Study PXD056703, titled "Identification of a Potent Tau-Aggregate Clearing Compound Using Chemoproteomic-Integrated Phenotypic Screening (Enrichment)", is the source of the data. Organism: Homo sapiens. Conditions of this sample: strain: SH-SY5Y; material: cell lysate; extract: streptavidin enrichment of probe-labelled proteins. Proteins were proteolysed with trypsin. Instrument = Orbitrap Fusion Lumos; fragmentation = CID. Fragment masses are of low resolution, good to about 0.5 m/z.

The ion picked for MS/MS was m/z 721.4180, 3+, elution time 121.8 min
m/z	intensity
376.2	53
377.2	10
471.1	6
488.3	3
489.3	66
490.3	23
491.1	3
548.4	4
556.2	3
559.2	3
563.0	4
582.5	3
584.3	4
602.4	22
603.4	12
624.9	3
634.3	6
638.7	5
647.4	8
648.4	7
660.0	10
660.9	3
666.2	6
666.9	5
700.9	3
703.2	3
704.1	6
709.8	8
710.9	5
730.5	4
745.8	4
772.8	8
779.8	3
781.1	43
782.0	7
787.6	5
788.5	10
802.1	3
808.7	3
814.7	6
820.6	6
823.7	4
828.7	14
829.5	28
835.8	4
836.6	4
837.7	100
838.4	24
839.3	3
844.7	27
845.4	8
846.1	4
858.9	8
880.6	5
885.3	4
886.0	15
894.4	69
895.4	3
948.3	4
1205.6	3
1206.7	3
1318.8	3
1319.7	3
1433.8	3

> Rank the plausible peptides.
HILLAVANDEELNQLLK[TMT6plex] 0.99

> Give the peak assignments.
376.2: y1, 489.3: y2, 602.4: y3, 730.5: y4, 844.7: y5, 548.4: b5, 647.4: b6, 1205.6: b11, 1318.8: b12, 660.0: b12(2+), 781.1: b14(2+), 837.7: b15(2+), 894.4: b16(2+), 828.7: b15-18(2+) or b15-17(2+), 377.2: y1 iso1, 490.3: y2 iso1

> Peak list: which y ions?
y1, y2, y3, y4 and y5.

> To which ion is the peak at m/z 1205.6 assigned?
You are looking at b11 at m/z 1205.6, which corresponds to the first 11 residues (HILLAVANDEE), charge 1+.